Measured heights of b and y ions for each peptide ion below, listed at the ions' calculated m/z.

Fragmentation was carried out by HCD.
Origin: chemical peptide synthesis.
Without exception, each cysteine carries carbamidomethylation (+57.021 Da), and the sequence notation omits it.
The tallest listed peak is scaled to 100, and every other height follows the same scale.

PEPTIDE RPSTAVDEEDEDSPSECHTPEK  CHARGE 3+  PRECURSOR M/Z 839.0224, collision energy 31
moz=147.113; intensity=19.98; id=y1 / moz=254.161; intensity=17.83; id=b2 / moz=373.208; intensity=65.72; id=y3 / moz=474.256; intensity=23.95; id=y4 / moz=494.214; intensity=12.15; id=y8 2+ / moz=513.278; intensity=30.91; id=b5 / moz=542.740; intensity=99.07; id=y9 2+ / moz=550.746; intensity=20.31; id=b10 2+ / moz=586.256; intensity=34.30; id=y10 2+ / moz=611.315; intensity=13.55; id=y5 /
moz=612.346; intensity=65.23; id=b6 / moz=643.770; intensity=14.87; id=y11 2+ / moz=708.291; intensity=15.17; id=y12 2+ / moz=727.373; intensity=93.12; id=b7 / moz=771.345; intensity=33.25; id=y6 / moz=856.416; intensity=55.32; id=b8 / moz=900.388; intensity=19.64; id=y7 / moz=985.458; intensity=51.12; id=b9 / moz=987.420; intensity=25.44; id=y8 / moz=1071.929; intensity=18.08; id=b19 2+ /
moz=1084.473; intensity=100.00; id=y9 / moz=1100.485; intensity=55.81; id=b10 / moz=1171.505; intensity=28.42; id=y10 / moz=1286.532; intensity=23.18; id=y11 / moz=1344.555; intensity=64.55; id=b12 / moz=1431.587; intensity=30.62; id=b13

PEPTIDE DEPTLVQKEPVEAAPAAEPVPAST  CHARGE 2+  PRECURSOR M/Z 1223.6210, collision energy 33
moz=120.066; intensity=0.35; id=y1 / moz=207.098; intensity=6.48; id=y2 / moz=245.077; intensity=1.26; id=b2 / moz=278.135; intensity=1.70; id=y3 / moz=342.130; intensity=1.05; id=b3 / moz=375.187; intensity=100.00; id=y4 / moz=443.177; intensity=3.93; id=b4 / moz=474.256; intensity=2.12; id=y5 / moz=556.261; intensity=6.35; id=b5 / moz=571.309; intensity=17.94; id=y6 /
moz=655.330; intensity=9.90; id=b6 / moz=683.348; intensity=1.12; id=b12 2+ / moz=700.351; intensity=2.33; id=y7 / moz=718.867; intensity=2.57; id=b13 2+ / moz=754.386; intensity=1.91; id=b14 2+ / moz=771.388; intensity=0.56; id=y8 / moz=783.388; intensity=3.45; id=b7 / moz=802.912; intensity=0.65; id=b15 2+ / moz=911.483; intensity=1.00; id=b8 / moz=939.478; intensity=8.14; id=y10 /
moz=1010.515; intensity=1.38; id=y11 / moz=1040.526; intensity=13.82; id=b9 / moz=1137.579; intensity=1.04; id=b10 / moz=1236.647; intensity=2.47; id=b11 / moz=1365.690; intensity=0.94; id=b12 / moz=1436.727; intensity=0.96; id=b13 / moz=1507.764; intensity=2.76; id=b14

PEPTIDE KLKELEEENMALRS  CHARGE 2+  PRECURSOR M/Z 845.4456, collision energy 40
moz=242.186; intensity=56.34; id=b2 / moz=262.151; intensity=20.66; id=y2 / moz=370.281; intensity=9.21; id=b3 / moz=375.235; intensity=13.79; id=y3 / moz=446.272; intensity=29.01; id=y4 / moz=499.324; intensity=5.60; id=b4 / moz=500.271; intensity=8.92; id=b8 2+ / moz=577.313; intensity=23.99; id=y5 / moz=612.408; intensity=4.93; id=b5 / moz=691.356; intensity=67.46; id=y6 /
moz=724.856; intensity=8.60; id=y12 2+ / moz=820.398; intensity=63.82; id=y7 / moz=870.493; intensity=2.54; id=b7 / moz=949.441; intensity=80.36; id=y8 / moz=1078.483; intensity=82.63; id=y9 / moz=1113.579; intensity=2.46; id=b9 / moz=1191.567; intensity=100.00; id=y10 / moz=1320.610; intensity=68.39; id=y11 / moz=1448.705; intensity=13.94; id=y12 / moz=1561.789; intensity=1.98; id=y13

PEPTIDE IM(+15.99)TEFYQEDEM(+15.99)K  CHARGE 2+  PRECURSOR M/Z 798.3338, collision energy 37
moz=147.113; intensity=20.43; id=y1 / moz=261.127; intensity=100.00; id=b2 / moz=294.148; intensity=50.24; id=y2 / moz=362.174; intensity=23.90; id=b3 / moz=423.191; intensity=16.98; id=y3 / moz=491.217; intensity=6.77; id=b4 / moz=538.218; intensity=32.20; id=y4 / moz=638.285; intensity=2.12; id=b5 / moz=667.260; intensity=25.37; id=y5 / moz=668.274; intensity=3.75; id=y10 2+ /
moz=795.319; intensity=13.53; id=y6 / moz=958.382; intensity=19.15; id=y7 / moz=1105.451; intensity=10.99; id=y8 / moz=1234.493; intensity=3.86; id=y9 / moz=1335.541; intensity=5.18; id=y10

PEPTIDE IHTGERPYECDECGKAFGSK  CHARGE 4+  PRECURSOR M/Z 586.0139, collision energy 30
moz=147.113; intensity=28.98; id=y1 / moz=234.145; intensity=7.29; id=y2 / moz=251.150; intensity=100.00; id=b2 / moz=291.166; intensity=17.07; id=y3 / moz=347.698; intensity=3.63; id=y7 2+ / moz=352.198; intensity=10.31; id=b3 / moz=427.713; intensity=15.37; id=y8 2+ / moz=438.235; intensity=18.36; id=y4 / moz=492.234; intensity=11.09; id=y9 2+ / moz=509.272; intensity=30.49; id=y5 /
moz=549.748; intensity=6.78; id=y10 2+ / moz=622.280; intensity=5.23; id=b10 2+ / moz=629.763; intensity=8.99; id=y11 2+ / moz=637.367; intensity=6.06; id=y6 / moz=663.953; intensity=12.21; id=y17 3+ / moz=679.793; intensity=6.71; id=b11 2+ / moz=694.388; intensity=22.90; id=y7 / moz=697.635; intensity=66.99; id=y18 3+ / moz=732.314; intensity=8.33; id=b19 3+ / moz=743.321; intensity=10.06; id=y19 3+ /
moz=824.330; intensity=10.57; id=b13 2+ / moz=824.343; intensity=10.57; id=y14 2+ / moz=854.419; intensity=13.77; id=y8 / moz=1098.488; intensity=5.22; id=y10

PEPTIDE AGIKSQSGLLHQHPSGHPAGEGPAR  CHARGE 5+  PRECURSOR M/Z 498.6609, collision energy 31
moz=129.066; intensity=10.25; id=b2 / moz=175.119; intensity=5.37; id=y1 / moz=293.171; intensity=4.33; id=b6 2+ / moz=336.687; intensity=2.58; id=b7 2+ / moz=343.209; intensity=3.42; id=y3 / moz=365.198; intensity=2.75; id=b8 2+ / moz=370.245; intensity=3.74; id=b4 / moz=377.696; intensity=100.00; id=y8 2+ / moz=378.188; intensity=52.73; id=y12 3+ / moz=400.230; intensity=30.86; id=y4 /
moz=457.277; intensity=4.15; id=b5 / moz=512.247; intensity=27.12; id=y15 3+ / moz=518.252; intensity=7.07; id=y11 2+ / moz=529.273; intensity=7.50; id=y5 / moz=546.812; intensity=3.48; id=b11 2+ / moz=549.941; intensity=25.76; id=y16 3+ / moz=566.778; intensity=31.62; id=y12 2+ / moz=579.304; intensity=23.22; id=b17 3+ / moz=585.336; intensity=8.95; id=b6 / moz=586.294; intensity=66.02; id=y6 /
moz=587.636; intensity=8.58; id=y17 3+ / moz=606.643; intensity=22.66; id=y18 3+ / moz=610.841; intensity=8.77; id=b12 2+ / moz=635.308; intensity=14.43; id=y13 2+ / moz=635.654; intensity=26.25; id=y19 3+ / moz=657.331; intensity=30.62; id=y7 / moz=672.367; intensity=4.07; id=b7 / moz=679.370; intensity=13.93; id=b13 2+ / moz=699.337; intensity=7.73; id=y14 2+ / moz=707.351; intensity=13.94; id=y21 3+ /
moz=729.389; intensity=11.25; id=b8 / moz=750.049; intensity=4.90; id=y22 3+ / moz=754.384; intensity=40.16; id=y8 / moz=767.867; intensity=5.91; id=y15 2+ / moz=799.924; intensity=7.53; id=b16 2+ / moz=842.473; intensity=7.42; id=b9 / moz=1132.549; intensity=3.80; id=y12

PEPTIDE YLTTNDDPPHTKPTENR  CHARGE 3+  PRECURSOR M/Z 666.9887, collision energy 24
moz=277.155; intensity=18.69; id=b2 / moz=289.162; intensity=2.37; id=y2 / moz=378.202; intensity=5.67; id=b3 / moz=491.757; intensity=2.90; id=y8 2+ / moz=540.283; intensity=1.81; id=y9 2+ / moz=588.810; intensity=100.00; id=y10 2+ / moz=616.305; intensity=4.81; id=y5 / moz=646.323; intensity=8.48; id=y11 2+ / moz=703.837; intensity=6.76; id=y12 2+ / moz=760.858; intensity=12.59; id=y13 2+ /
moz=811.382; intensity=21.40; id=y14 2+ / moz=823.347; intensity=6.78; id=b7 / moz=861.906; intensity=76.12; id=y15 2+ / moz=918.448; intensity=4.76; id=y16 2+ / moz=1176.612; intensity=2.49; id=y10

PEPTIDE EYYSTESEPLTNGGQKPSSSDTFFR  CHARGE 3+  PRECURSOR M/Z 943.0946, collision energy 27
moz=175.119; intensity=2.13; id=y1 / moz=293.113; intensity=28.03; id=b2 / moz=322.187; intensity=0.73; id=y2 / moz=456.177; intensity=7.31; id=b3 / moz=469.256; intensity=0.49; id=y3 / moz=522.243; intensity=2.12; id=y9 2+ / moz=543.209; intensity=3.35; id=b4 / moz=570.303; intensity=7.04; id=y4 / moz=586.291; intensity=2.87; id=y10 2+ / moz=644.256; intensity=1.37; id=b5 /
moz=650.320; intensity=0.76; id=y11 2+ / moz=678.831; intensity=0.96; id=y12 2+ / moz=707.341; intensity=5.00; id=y13 2+ / moz=764.363; intensity=7.52; id=y14 2+ / moz=772.362; intensity=1.21; id=y6 / moz=773.299; intensity=1.43; id=b6 / moz=814.887; intensity=11.95; id=y15 2+ / moz=859.394; intensity=0.91; id=y7 / moz=871.429; intensity=3.07; id=y16 2+ / moz=919.955; intensity=100.00; id=y17 2+ /
moz=946.427; intensity=1.56; id=y8 / moz=984.477; intensity=17.00; id=y18 2+ / moz=989.373; intensity=1.61; id=b8 / moz=1027.993; intensity=52.15; id=y19 2+ / moz=1043.479; intensity=24.94; id=y9 / moz=1092.514; intensity=26.03; id=y20 2+ / moz=1143.038; intensity=27.78; id=y21 2+ / moz=1171.574; intensity=3.59; id=y10 / moz=1186.554; intensity=37.40; id=y22 2+ / moz=1268.085; intensity=18.44; id=y23 2+ /
moz=1299.633; intensity=0.73; id=y11 / moz=1356.654; intensity=0.49; id=y12 / moz=1413.676; intensity=2.05; id=y13 / moz=1527.719; intensity=1.52; id=y14 / moz=1628.766; intensity=0.70; id=y15 / moz=1838.903; intensity=1.00; id=y17

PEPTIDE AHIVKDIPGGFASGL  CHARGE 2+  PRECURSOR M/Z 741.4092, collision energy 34
moz=132.102; intensity=14.66; id=y1 / moz=189.123; intensity=21.34; id=y2 / moz=209.103; intensity=100.00; id=b2 / moz=276.155; intensity=12.39; id=y3 / moz=322.187; intensity=68.36; id=b3 / moz=347.193; intensity=3.10; id=y4 / moz=389.235; intensity=0.76; id=b7 2+ / moz=421.256; intensity=19.26; id=b4 / moz=437.761; intensity=0.94; id=b8 2+ / moz=494.261; intensity=1.59; id=y5 /
moz=494.782; intensity=4.37; id=b10 2+ / moz=549.351; intensity=3.14; id=b5 / moz=551.282; intensity=1.07; id=y6 / moz=568.317; intensity=11.00; id=b11 2+ / moz=603.835; intensity=5.08; id=b12 2+ / moz=608.304; intensity=1.11; id=y7 / moz=647.351; intensity=2.64; id=b13 2+ / moz=664.378; intensity=22.95; id=b6 / moz=705.357; intensity=30.79; id=y8 / moz=777.462; intensity=20.68; id=b7 /
moz=818.441; intensity=2.13; id=y9 / moz=874.515; intensity=1.20; id=b8 / moz=931.536; intensity=1.47; id=b9 / moz=988.557; intensity=6.68; id=b10 / moz=1061.563; intensity=2.35; id=y11 / moz=1135.626; intensity=5.75; id=b11 / moz=1160.631; intensity=3.44; id=y12 / moz=1206.663; intensity=3.23; id=b12 / moz=1273.715; intensity=3.31; id=y13 / moz=1350.716; intensity=0.67; id=b14

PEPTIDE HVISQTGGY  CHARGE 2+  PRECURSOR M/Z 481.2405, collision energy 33
moz=182.081; intensity=100.00; id=y1 / moz=237.135; intensity=35.40; id=b2 / moz=239.103; intensity=50.10; id=y2 / moz=283.158; intensity=1.49; id=b5 2+ / moz=296.124; intensity=8.96; id=y3 / moz=333.682; intensity=2.90; id=b6 2+ / moz=350.219; intensity=25.27; id=b3 / moz=362.193; intensity=0.48; id=b7 2+ / moz=390.704; intensity=1.01; id=b8 2+ / moz=397.172; intensity=5.69; id=y4 /
moz=437.251; intensity=11.15; id=b4 / moz=565.309; intensity=16.63; id=b5 / moz=666.357; intensity=5.62; id=b6 / moz=723.378; intensity=9.92; id=b7 / moz=780.400; intensity=18.71; id=b8

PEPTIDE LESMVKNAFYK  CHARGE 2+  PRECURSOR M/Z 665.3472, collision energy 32
moz=147.113; intensity=100.00; id=y1 / moz=243.134; intensity=74.66; id=b2 / moz=310.176; intensity=55.52; id=y2 / moz=330.166; intensity=37.60; id=b3 / moz=544.284; intensity=59.23; id=y9 2+ / moz=608.805; intensity=39.48; id=y10 2+ / moz=642.325; intensity=48.95; id=y5 / moz=770.420; intensity=67.19; id=y6 / moz=869.488; intensity=58.11; id=y7 / moz=1000.528; intensity=17.74; id=y8 /
moz=1087.560; intensity=88.04; id=y9 / moz=1216.603; intensity=14.25; id=y10

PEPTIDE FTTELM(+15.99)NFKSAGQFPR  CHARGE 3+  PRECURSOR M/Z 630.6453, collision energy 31
moz=175.119; intensity=11.55; id=y1 / moz=249.123; intensity=36.33; id=b2 / moz=272.172; intensity=17.66; id=y2 / moz=419.240; intensity=15.14; id=y3 / moz=445.746; intensity=6.19; id=y8 2+ / moz=479.214; intensity=2.09; id=b4 / moz=519.280; intensity=5.75; id=y9 2+ / moz=547.299; intensity=6.31; id=y4 / moz=576.301; intensity=15.98; id=y10 2+ / moz=592.298; intensity=1.77; id=b5 /
moz=604.320; intensity=32.69; id=y5 / moz=649.819; intensity=32.98; id=y11 2+ / moz=675.357; intensity=25.24; id=y6 / moz=706.361; intensity=66.75; id=y12 2+ / moz=762.389; intensity=98.83; id=y7 / moz=770.882; intensity=27.76; id=y13 2+ / moz=821.406; intensity=100.00; id=y14 2+ / moz=871.930; intensity=36.40; id=y15 2+ / moz=890.484; intensity=40.94; id=y8 / moz=1037.553; intensity=12.35; id=y9 /
moz=1151.596; intensity=19.69; id=y10 / moz=1298.631; intensity=4.00; id=y11

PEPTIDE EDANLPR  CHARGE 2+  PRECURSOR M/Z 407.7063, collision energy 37
moz=175.119; intensity=56.93; id=y1 / moz=245.077; intensity=9.83; id=b2 / moz=272.172; intensity=100.00; id=y2 / moz=316.114; intensity=1.11; id=b3 / moz=385.256; intensity=36.72; id=y3 / moz=499.299; intensity=39.67; id=y4 / moz=570.336; intensity=39.21; id=y5 / moz=685.363; intensity=10.66; id=y6